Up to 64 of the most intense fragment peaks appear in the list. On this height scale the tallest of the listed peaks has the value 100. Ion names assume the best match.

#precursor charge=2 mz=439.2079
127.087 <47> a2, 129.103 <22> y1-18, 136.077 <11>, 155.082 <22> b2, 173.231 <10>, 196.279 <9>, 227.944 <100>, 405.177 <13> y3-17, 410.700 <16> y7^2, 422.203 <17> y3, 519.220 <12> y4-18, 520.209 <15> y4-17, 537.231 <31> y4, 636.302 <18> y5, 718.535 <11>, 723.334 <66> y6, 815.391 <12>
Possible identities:
1) GPSVDW[+31.9898]GK (prob. 0.90)
Mods: dioxidation on W6
Elemental formula: C38H56N10O14
Monoisotopic mass: 876.3977 Da
Precursor mass error: +4.0 ppm
Share of listed intensity explained: 65%
Backbone bonds with an ion: 5 of 7
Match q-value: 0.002
Neutral mass: 876.401 Da
Order not shown by the fragments: W6-K8

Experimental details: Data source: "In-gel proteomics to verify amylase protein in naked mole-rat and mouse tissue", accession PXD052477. The study's record names Mus musculus and Heterocephalus glaber. Recorded for this sample: extract: in-gel tryptic digest. The proteins were cleaved with trypsin. The peptide ions were fragmented by HCD; the mass spectrometer was Orbitrap Exploris 480.